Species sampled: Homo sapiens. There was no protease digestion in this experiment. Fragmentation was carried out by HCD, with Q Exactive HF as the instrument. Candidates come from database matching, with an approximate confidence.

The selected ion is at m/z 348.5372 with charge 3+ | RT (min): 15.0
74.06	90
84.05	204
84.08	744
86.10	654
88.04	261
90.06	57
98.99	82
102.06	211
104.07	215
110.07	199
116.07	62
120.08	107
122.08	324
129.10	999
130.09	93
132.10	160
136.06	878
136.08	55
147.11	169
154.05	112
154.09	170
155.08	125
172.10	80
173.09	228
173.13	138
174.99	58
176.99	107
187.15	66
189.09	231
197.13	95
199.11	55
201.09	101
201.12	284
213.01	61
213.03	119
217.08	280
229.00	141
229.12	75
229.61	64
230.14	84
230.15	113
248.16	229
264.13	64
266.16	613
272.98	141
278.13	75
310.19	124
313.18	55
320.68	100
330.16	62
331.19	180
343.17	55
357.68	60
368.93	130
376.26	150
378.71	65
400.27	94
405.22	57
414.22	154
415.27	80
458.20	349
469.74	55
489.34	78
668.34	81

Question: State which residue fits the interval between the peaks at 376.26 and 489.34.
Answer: The residue mass of leucine or isoleucine (L/I) is 113.08, which matches the gap of 113.08.

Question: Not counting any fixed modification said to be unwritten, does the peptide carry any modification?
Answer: No.

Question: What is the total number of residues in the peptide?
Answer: Peptide length = 9 residues.

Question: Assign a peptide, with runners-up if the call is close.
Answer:
1. DERGPIKTK - 99%

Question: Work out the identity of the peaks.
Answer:
74.06,y1^2+
84.05,Imm-E-H2O
84.08,Imm-K-NH3
86.10,Imm-L/I
88.04,a1
102.06,Imm-E
116.07,y2-NH3^2+
129.10,y1-H2O
130.09,y1-NH3
147.11,y1
217.08,a2
229.61,b4^2+
230.15,y2-H2O
248.16,y2
278.13,b5^2+
310.19,y8^3+
343.17,ERG internal
376.26,y3
400.27,y7^2+
458.20,b4
489.34,y4
668.34,b6